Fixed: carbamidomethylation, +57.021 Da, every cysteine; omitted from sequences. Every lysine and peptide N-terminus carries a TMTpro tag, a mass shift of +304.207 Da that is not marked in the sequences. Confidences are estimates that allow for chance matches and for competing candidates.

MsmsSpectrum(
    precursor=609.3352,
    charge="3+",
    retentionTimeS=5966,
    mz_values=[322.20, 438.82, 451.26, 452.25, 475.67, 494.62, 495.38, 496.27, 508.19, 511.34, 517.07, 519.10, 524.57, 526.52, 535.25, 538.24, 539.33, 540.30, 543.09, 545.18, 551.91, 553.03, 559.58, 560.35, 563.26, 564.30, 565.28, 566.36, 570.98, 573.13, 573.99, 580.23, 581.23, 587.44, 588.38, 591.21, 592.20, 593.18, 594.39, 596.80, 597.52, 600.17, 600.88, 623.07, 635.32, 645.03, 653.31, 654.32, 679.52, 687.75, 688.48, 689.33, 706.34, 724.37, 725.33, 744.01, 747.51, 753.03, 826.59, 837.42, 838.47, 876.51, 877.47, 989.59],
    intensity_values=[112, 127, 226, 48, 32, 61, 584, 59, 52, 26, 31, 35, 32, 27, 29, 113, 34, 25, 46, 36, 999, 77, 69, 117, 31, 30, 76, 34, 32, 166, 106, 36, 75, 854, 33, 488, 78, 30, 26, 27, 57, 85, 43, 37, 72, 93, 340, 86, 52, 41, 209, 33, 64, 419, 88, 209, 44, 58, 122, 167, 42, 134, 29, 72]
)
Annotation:
* 322.20 = y2 +FR
* 451.26 = y3 +E
* 538.24 = y4 +S
* 653.31 = y5 +D
* 724.37 = y6 +A
* 837.42 = y7 +L
* 747.51 = b4
* 876.51 = b5 +E
* 438.82 = b5 2+
* 989.59 = b6 +L
* 495.38 = b6 2+
* 551.91 = b7 2+ +L
* 587.44 = b8 2+ +A
* 645.03 = b9 2+ +D
* 688.48 = b10 2+ +S
* 826.59 = b12 2+ +EF
* 635.32 = y5-H2O
* 744.01 = b11-H2O 2+
* 452.25 = y3 M+1
* 539.33 = y4 M+1
* 725.33 = y6 M+1
* 838.47 = y7 M+1
* 877.47 = b5 M+1
ID: TIVEELLADSEFR
Conf.: very high
Mods: only the fixed ones
Elemental formula: C75[13C]7H133N17[15N]2O27
Precursor error: +2.4 ppm
Protein: Deoxynucleotidyltransferase terminal-interacting protein 2 (DNTTIP2, Q5QJE6)
Location: 713-725
Precursor neutral mass: 1824.984 Da
Residues whose order the peaks leave open: T1-E4

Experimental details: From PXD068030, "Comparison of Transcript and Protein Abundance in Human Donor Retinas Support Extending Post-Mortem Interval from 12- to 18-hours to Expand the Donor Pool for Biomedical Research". The sample was taken from Homo sapiens. Recorded for this sample: material: retina (macular punch inferior to fovea); mixed in multiplex: post-mortem interval 12 h and 18 h, 7 donors; fraction: high pH fraction 23% acetonitrile. Digestion of the proteins employed trypsin. Spectra were recorded on Orbitrap Eclipse using CID fragmentation. Fragment m/z values are accurate only to about 0.5.